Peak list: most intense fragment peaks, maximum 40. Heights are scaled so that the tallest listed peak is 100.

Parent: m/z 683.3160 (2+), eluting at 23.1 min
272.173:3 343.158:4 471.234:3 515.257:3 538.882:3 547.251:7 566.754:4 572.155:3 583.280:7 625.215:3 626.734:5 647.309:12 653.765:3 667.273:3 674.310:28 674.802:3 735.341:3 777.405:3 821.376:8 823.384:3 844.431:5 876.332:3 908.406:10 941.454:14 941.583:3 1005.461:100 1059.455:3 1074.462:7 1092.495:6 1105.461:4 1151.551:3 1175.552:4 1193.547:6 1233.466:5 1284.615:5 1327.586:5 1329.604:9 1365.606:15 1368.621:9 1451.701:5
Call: TATSPSSSPM[Oxidation]LDR
Estimated confidence: 99%
Modifications: oxidation on M10 | Calculated monoisotopic mass: 1364.6242 Da | Share of listed intensity explained: 53% | Bonds covered: 6 of 12 | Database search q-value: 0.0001 | Precursor neutral mass: 1364.617 Da | Order not fixed by the main ion series: T1-A2, P9-R13
Peaks accounted for: 343.16 [b4-H2O], 647.31 [y5], 674.31 [p-H2O^2+], 674.80 [p-NH3^2+], 821.38 [y7], 908.41 [y8], 1005.46 [y9], 1092.50 [y10], 1193.55 [y11]

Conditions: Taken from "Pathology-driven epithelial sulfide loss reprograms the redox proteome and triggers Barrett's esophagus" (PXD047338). The sample under study is from Homo sapiens. Digestion of the proteins employed trypsin. These spectra were measured on timsTOF Pro 2.